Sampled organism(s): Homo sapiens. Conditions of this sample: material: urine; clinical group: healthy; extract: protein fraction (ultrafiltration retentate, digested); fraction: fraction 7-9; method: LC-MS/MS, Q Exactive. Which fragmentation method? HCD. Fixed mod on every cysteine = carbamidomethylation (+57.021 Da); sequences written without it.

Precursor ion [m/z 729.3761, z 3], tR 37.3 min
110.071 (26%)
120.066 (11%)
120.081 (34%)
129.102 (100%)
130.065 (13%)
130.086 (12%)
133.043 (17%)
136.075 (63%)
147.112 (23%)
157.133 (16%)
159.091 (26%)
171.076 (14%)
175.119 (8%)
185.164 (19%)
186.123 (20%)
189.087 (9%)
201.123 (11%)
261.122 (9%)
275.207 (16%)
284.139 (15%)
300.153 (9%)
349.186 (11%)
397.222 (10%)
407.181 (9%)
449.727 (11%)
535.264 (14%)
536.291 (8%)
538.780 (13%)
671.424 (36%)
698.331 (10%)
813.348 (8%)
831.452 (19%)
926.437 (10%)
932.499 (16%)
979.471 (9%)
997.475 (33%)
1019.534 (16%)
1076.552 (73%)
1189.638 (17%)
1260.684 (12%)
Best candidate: YGKWYN(+0.98)LAIGSTCPWLKK
Certainty: 99%
Modifications: deamidation on N6 | Monoisotopic mass: 2185.1030 Da | Precursor mass error: +1.6 ppm | Intensity explained: 79% | Organism: Homo sapiens | Residues whose order the peaks leave open: Y1-K3, P14-L16
Fragment ions:
  129.102 y1-H2O
  1076.552 y9
  136.075 imm Y
  671.424 y5
  997.475 b8
  159.091 imm W
  147.112 y1
  186.123 int GK
  831.452 y6
  133.043 imm C(cam)
  1189.638 y10
  1019.534 y8
  932.499 y7
  275.207 y2
  284.139 int PW
  535.264 b4
  171.076 int ST-H2O
  538.780 y9++
  130.086 y1-NH3
  1260.684 y11
  349.186 b3
  397.222 int PWL
  698.331 b5
  926.437 b7
  979.471 b8-H2O
  407.181 b6++
  189.087 int ST
  300.153 int N(+0.98)LA
  813.348 b6